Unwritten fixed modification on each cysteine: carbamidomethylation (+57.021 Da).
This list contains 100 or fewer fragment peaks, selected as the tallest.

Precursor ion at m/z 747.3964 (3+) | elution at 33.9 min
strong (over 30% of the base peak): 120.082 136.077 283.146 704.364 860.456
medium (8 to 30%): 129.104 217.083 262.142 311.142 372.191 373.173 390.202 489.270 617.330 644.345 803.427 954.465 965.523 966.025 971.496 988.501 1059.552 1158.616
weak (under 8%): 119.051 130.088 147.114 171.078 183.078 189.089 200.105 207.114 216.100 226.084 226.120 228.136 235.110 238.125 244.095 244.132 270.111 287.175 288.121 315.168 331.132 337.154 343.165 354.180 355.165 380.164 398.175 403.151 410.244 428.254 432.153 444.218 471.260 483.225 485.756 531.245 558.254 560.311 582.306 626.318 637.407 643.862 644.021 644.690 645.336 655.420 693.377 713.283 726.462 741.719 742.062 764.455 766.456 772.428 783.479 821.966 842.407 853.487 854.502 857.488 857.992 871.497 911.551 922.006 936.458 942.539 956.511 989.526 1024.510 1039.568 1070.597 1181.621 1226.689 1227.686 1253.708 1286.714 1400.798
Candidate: YFSEADKIKVAQGVSGAVQDK, confident
Mods: none
Elemental formula: C99H158N26O33
Monoisotopic mass: 2239.1485 Da
Explained intensity: 79%
Source protein: Inosine-5'-monophosphate dehydrogenase 2 (IMPDH2, P12268)
Species: Homo sapiens
Observed mass: 2239.167 Da
Interpreted peaks: 147.114 y1, 262.142 y2, 390.202 y3, 489.270 y4, 560.311 y5, 617.330 y6, 704.364 y7, 803.427 y8, 860.456 y9, 1059.552 y11, 1158.616 y12, 1286.714 y13, 643.862 y13++, 764.455 y15++, 821.966 y16++, 857.488 y17++, 922.006 y18++, 965.523 y19++, 644.021 y19+++, 311.142 b2, 398.175 b3, 713.283 b6, 954.465 b8, 1181.621 b10, 129.104 y1-H2O, 130.088 y1-NH3, 244.132 y2-H2O, 372.191 y3-H2O, 373.173 y3-NH3, 471.260 y4-H2O, 971.496 y10-NH3, 485.756 y10-H2O++, 956.511 y19-H2O++, 380.164 b3-H2O, 936.458 b8-H2O, 283.146 a2, 741.719 precursor-NH3+++, 189.089 internal SE-CO, 200.105 internal AQ, 207.114 internal FS-CO, 216.100 internal SGA, 217.083 internal SE, 228.136 internal VQ, 235.110 internal FS, 244.095 internal QD, 270.111 internal SEA-H2O, 288.121 internal SEA, 315.168 internal ADK, 343.165 internal VQD, 403.151 internal SEAD, 428.254 internal ADKI, 120.082 immonium F, 136.077 immonium Y, 857.992 y17++ M+1, 966.025 y19++ M+1

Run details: The sample was taken from Homo sapiens. Proteolytic enzyme: trypsin. MS/MS fragmentation: HCD.